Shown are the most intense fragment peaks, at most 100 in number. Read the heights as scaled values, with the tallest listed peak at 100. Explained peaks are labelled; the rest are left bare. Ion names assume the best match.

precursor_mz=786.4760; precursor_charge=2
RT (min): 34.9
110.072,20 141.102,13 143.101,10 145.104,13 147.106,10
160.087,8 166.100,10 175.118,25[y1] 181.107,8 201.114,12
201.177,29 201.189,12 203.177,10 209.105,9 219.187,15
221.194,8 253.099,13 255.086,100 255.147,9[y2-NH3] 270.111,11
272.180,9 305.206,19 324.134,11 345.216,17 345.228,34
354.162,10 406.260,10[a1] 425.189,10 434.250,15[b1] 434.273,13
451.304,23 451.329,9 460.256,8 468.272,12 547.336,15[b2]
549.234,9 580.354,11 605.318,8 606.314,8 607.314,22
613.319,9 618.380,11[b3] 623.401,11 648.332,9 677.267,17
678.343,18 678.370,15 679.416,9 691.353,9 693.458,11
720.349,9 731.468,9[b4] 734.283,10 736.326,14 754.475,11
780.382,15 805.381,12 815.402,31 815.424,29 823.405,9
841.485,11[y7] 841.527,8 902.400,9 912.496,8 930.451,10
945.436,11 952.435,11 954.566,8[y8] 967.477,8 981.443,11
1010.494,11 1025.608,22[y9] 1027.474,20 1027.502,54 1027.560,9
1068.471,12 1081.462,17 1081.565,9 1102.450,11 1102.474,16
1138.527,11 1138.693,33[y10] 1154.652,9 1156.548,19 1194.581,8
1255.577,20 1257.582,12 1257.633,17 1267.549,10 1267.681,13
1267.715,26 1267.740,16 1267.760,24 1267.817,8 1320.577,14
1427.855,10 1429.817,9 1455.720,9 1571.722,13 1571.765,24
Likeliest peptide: (itraq8)-EIAIQTNLLPR - 0.90
Modified residues: an iTRAQ 8-plex tag on the N-terminus | Formula: C63[13C]7H122N19[15N]O20 | Calculated monoisotopic mass: 1570.9349 Da | Precursor mass error: +1.6 ppm | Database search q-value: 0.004 | Protein match: Podocalyxin (PODXL, A0ABI7WQR9) | Residues: 432-442 | Species: Felis catus

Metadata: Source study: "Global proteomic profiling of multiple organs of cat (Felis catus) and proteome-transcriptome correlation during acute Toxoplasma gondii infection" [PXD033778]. The sample was obtained from Felis catus. Recorded for this sample: time: 7 days post-infection. Proteolysis: trypsin. Acquisition was done on TripleTOF 5600.